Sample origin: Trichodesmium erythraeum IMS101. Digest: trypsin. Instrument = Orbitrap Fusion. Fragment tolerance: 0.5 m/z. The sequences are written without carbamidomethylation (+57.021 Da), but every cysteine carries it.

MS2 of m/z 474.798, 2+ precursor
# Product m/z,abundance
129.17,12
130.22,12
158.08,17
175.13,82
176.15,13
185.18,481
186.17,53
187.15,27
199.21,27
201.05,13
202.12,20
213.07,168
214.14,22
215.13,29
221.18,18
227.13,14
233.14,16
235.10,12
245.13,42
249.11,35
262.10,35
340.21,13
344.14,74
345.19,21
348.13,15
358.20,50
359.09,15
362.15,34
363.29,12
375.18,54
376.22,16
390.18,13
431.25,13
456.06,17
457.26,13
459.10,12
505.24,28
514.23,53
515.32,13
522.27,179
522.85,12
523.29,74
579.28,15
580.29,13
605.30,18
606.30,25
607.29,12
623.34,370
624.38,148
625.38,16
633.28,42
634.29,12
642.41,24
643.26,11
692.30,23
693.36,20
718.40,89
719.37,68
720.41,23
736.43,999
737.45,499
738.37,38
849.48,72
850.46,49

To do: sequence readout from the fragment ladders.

The precursor sits at m/z 474.798 with charge 2+, so the neutral mass is 947.581 Da.

y series, reading in from the C-terminus, initial value water plus a proton (19.018):
y1 175.13: +156.11 = R
y2 262.10: +86.97 = S
y3 375.18: +113.08 = L/I
y4 522.27: +147.09 = F
y5 623.34: +101.07 = T
y6 736.43: +113.09 = L/I
y7 849.48: +113.05 = L/I
How far from the last y ion to MH+? 99.11 = V

Peptide: VILTFLSR | calculated mass: 947.580 Da. Caveat: nothing in these steps tells L from I.

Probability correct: 99%
Annotation: 175.13 is y1; 262.10 is y2; 375.18 is y3; 522.27 is y4; 623.34 is y5; 736.43 is y6; 849.48 is y7; 213.07 is b2; 245.13 is y2-NH3; 358.20 is y3-NH3; 505.24 is y4-NH3; 606.30 is y5-NH3; 718.40 is y6-H2O; 185.18 is a2; 359.09 is y3-NH3 isotope; 376.22 is y3 isotope; 607.29 is y5-NH3 isotope; 624.38 is y5 isotope; 737.45 is y6 isotope; 850.46 is y7 isotope